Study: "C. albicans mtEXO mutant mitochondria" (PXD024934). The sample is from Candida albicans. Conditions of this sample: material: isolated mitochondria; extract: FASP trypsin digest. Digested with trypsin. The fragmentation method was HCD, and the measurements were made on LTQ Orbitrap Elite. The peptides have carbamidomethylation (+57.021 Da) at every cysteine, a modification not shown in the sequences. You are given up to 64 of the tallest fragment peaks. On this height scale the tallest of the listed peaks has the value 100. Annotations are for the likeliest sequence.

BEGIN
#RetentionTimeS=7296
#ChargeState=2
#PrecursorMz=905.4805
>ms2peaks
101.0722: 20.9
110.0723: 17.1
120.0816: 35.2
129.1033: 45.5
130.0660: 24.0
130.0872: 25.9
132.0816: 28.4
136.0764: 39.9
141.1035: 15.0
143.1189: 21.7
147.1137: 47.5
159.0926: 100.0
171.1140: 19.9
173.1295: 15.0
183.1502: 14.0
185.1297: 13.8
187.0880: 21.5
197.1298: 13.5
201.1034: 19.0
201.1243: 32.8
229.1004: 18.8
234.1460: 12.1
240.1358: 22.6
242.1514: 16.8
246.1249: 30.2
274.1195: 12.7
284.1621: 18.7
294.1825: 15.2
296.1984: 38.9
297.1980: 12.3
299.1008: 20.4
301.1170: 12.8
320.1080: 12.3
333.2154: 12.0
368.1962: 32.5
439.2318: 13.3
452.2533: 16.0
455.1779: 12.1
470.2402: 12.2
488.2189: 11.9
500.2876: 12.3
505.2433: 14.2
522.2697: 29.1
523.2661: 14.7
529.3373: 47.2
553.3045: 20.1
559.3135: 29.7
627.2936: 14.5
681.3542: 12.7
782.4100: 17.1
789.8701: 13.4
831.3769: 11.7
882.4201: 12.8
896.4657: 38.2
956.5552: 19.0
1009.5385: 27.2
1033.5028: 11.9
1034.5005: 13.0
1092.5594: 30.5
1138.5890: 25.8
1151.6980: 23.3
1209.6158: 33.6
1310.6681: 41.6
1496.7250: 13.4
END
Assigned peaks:
147.11	y(1)
294.18	y(2)
452.25	y(4)
553.30	y(5)
681.35	y(6)
782.41	y(7)
1009.54	y(9)
1138.59	y(10)
1209.62	y(11)
1310.67	y(12)
201.12	b(2)
500.29	b(4)
129.10	y(1)-H2O
130.09	y(1)-NH3
296.20	b(3)-H2O
173.13	a(2)
896.47	p-H2O²⁺
488.22	int(WTAE)
101.07	immonium Q
120.08	immonium F
159.09	immonium W
Peptide: LSIWTAELNTQTSAFK
Confidence in the match: secure, 99%
Other contenders: none
Modifications: none
Elemental formula: C82H128N20O26
Precursor mass error: +8.6 ppm
Explained intensity: 44%
Bonds covered: 11 of 15
Protein's organism: Candida albicans
Precursor neutral mass: 1808.946 Da